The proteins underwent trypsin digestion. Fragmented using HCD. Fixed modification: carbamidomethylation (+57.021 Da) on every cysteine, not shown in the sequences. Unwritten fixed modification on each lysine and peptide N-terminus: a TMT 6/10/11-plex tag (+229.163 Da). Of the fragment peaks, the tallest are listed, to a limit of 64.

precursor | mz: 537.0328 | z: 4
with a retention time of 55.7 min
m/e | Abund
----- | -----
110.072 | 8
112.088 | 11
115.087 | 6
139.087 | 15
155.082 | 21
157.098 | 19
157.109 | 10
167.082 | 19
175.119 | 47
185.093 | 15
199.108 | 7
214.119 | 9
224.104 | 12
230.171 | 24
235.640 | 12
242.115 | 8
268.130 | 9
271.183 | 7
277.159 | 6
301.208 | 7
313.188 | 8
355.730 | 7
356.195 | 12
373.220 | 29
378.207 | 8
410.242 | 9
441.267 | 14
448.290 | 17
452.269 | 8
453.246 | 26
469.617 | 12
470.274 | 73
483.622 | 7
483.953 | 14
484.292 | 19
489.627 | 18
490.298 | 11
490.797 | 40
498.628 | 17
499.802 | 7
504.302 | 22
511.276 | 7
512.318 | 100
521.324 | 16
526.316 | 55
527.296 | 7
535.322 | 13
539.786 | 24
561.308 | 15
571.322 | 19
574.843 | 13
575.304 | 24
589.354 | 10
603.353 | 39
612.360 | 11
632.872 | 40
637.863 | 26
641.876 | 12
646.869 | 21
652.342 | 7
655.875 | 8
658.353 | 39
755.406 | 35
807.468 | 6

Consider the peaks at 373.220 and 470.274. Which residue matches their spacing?
The match is proline (P): gap 97.054, residue mass 97.053.

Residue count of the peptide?
Peptide length = 20 residues.

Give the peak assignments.
175.119 (y_1 +R); 373.220 (y_3 +PT); 470.274 (y_4 +P); 235.640 (y_4++); 571.322 (y_5 +T); 658.353 (y_6 +S); 755.406 (y_7 +P); 378.207 (y_7++); 301.208 (b_1 +A); 511.276 (b_8++); 539.786 (b_9++ +G); 575.304 (b_10++ +A); 652.342 (b_12++ +PG); 157.109 (y_1-H2O); 356.195 (y_3-NH3); 453.246 (y_4-NH3); 277.159 (y_5-H2O++); 441.267 (b_3-H3PO4); 355.730 (b_5-H3PO4++); 490.797 (b_9-H3PO4++); 526.316 (b_10-H3PO4++); 574.843 (b_11-H3PO4++); 603.353 (b_12-H3PO4++); 646.869 (b_13-H3PO4++); 155.082 (int(PG)); 157.098 (int(GV)); 167.082 (int(SP-H2O)); 185.093 (int(SP)); 199.108 (int(TP)); 214.119 (int(GGV)); 224.104 (int(PGS-H2O)); 242.115 (int(PGS)); 112.088 (imm. R-NH3); 230.171 (whole tag)

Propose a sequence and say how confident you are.
AAS[Phospho]LRGGVGAPGSPSTPPTR
Confidence in the match: secure

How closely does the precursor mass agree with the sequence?
Computed m/z 537.0308, giving +3.7 ppm error.

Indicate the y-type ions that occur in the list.
y1, y3, y4, y5, y6 and y7.

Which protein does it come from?
Protein phosphatase 1H (Ppm1h, Q3UYC0), residues 208 to 227.